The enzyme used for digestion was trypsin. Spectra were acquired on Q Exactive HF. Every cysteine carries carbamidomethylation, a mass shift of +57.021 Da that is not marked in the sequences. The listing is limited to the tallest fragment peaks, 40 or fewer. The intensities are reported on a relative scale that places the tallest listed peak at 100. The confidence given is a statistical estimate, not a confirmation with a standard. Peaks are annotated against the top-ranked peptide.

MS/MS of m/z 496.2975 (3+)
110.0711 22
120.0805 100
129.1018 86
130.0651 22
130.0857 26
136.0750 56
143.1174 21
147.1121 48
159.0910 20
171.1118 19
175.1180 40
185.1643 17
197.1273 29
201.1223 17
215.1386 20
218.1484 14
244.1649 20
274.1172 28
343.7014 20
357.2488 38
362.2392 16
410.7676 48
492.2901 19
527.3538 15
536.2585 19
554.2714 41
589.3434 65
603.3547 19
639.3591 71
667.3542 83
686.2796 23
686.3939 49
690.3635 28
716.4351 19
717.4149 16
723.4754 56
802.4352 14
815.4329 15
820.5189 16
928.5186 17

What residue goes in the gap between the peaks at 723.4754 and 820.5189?
The observed gap, 97.0435, agrees with the residue mass of proline (P), 97.0528.

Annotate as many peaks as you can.
y1+ +K: 147.1121
y3+ +PL: 357.2488
y5+ +VA: 527.3538
y7+ +PV: 723.4754
y7++: 362.2392
y8+ +P: 820.5189
y8++: 410.7676
b4+: 554.2714
b5+ +L: 667.3542
y1-H2O+: 129.1018
y1-NH3+: 130.0857
b4-H2O+: 536.2585
a5+: 639.3591
int(PV): 197.1273
int(SL): 201.1223
F immonium: 120.0805
Y immonium: 136.0750

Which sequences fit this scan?
RYFSLPPVVAPLK (confidence 99%)
Apparently also in the isolation window: IGNFKIEPPGLFR/3 at m/z 496.62, with b2+ 171.1118, y1+ 175.1180, y4+ 492.2901, y5+ 589.3434, y6+ 686.3939, y8+ 928.5186